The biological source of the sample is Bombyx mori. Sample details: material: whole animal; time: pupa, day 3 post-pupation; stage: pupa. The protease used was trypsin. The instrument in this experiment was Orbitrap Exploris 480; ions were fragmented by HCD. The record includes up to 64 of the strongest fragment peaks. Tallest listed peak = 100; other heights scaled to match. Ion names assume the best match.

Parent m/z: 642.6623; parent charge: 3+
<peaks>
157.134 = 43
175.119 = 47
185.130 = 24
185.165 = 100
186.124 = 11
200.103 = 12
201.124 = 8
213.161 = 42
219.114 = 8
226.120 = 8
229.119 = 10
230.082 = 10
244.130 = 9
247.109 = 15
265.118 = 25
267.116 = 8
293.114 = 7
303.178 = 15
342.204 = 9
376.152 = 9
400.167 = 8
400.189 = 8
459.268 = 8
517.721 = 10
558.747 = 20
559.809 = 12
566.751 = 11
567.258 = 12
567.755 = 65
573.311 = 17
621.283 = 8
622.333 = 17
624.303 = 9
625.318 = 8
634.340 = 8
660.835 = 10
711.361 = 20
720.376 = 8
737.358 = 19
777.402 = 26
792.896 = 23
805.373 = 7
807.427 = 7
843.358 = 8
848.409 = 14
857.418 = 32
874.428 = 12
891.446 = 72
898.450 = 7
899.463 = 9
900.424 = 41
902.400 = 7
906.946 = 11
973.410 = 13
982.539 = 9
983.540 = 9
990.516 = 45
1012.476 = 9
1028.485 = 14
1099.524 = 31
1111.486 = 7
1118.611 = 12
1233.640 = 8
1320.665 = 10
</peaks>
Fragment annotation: 175.119 -> y1 +R, 459.268 -> y4 +ANV, 573.311 -> y5 +N, 720.376 -> y6 +F, 777.402 -> y7 +G, 891.446 -> y8 +N, 990.516 -> y9 +V, 1118.611 -> y10 +K, 559.809 -> y10 2+, 1233.640 -> y11 +D, 1320.665 -> y12 +S, 660.835 -> y12 2+, 711.361 -> y13 2+ +T, 792.896 -> y14 2+ +Y, 857.418 -> y15 2+ +E, 906.946 -> y16 2+ +V, 213.161 -> b2 +IV, 342.204 -> b3 +E, 874.428 -> y8-NH3, 848.409 -> y15-H2O 2+, 185.165 -> a2, 201.124 -> internal VE-CO, 229.119 -> internal VE, 244.130 -> internal DK, 247.109 -> internal YT-H2O, 265.118 -> internal YT, 293.114 -> internal EY
Top hit: IVEYTSDKVNGFNANVR - 99%
Molecular formula: C84H132N24O28
Mass error: +0.4 ppm
Share of listed intensity explained: 54%
Bonds covered: 14 of 16
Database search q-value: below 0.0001
From protein: Putative cuticle protein (BmorCPR75, C0H6R7)
Residues: 73-89
Taxon: Bombyx mori
Observed mass: 1924.965 Da